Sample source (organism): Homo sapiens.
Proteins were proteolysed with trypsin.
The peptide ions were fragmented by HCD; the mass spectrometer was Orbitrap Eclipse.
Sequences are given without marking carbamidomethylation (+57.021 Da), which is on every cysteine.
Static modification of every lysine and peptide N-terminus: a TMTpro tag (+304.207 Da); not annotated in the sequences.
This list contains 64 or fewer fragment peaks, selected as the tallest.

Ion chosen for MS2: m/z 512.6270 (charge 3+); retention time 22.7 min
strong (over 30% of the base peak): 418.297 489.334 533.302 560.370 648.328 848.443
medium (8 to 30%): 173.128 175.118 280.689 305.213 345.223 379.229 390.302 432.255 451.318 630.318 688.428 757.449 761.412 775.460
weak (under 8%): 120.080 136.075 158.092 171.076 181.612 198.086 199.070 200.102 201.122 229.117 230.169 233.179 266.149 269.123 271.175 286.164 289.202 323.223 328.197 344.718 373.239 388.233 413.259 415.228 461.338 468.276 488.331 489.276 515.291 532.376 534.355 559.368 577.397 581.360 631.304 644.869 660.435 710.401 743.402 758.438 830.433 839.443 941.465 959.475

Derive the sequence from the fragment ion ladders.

For the precursor at m/z 512.6270 in charge state 3+, the neutral mass is 1534.859 Da.

y ladder from the C-terminus, baseline water + proton = 19.018:
y1 175.118: +156.100 = R
y3 345.223: +170.105 = a gap (could be A + V, or G + L/I, in either order)
y4 432.255: +87.032 = S
y5 533.302: +101.047 = T
y6 648.328: +115.026 = D
y7 761.412: +113.084 = L/I
y8 848.443: +87.031 = S
Remaining mass between the last y ion and MH+: 687.42 = a gap that this step does not resolve

b ladder (N-terminus first), start = proton (1.007):
b1 418.297: +417.290 = L/I with the terminal +304.21
b2 489.334: +71.037 = A
b3 560.370: +71.036 = A
b4 688.428: +128.058 = Q
b5 775.460: +87.032 = S

Result: LAAQSLDTS[170.105]R, incomplete where a mass is shown. Each L may be isoleucine.

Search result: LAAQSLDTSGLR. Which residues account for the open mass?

170.105: GL, 170.106 by calculation
Whole peptide: calculated 1534.864 Da, measured 1534.859.

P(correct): 99%
Peaks accounted for: 158.09: y(1)-NH3, 173.13: internal-SL-CO, 175.12: y(1), 200.10: internal-AQ, 201.12: internal-SL, 229.12: internal-LD, 271.18: y(2)-NH3, 305.21: cleaved tag, 328.20: y(3)-NH3, 345.22: y(3), 390.30: a(1), 415.23: y(4)-NH3, 418.30: b(1), 432.26: y(4), 461.34: a(2), 489.33: b(2), 515.29: y(5)-H2O, 532.38: a(3), 533.30: y(5), 560.37: b(3), 630.32: y(6)-H2O, 631.30: y(6)-NH3, 648.33: y(6), 660.44: a(4), 688.43: b(4), 743.40: y(7)-H2O, 757.45: b(5)-H2O, 758.44: b(5)-NH3, 761.41: y(7), 775.46: b(5), 830.43: y(8)-H2O, 848.44: y(8), 959.48: y(9)-NH3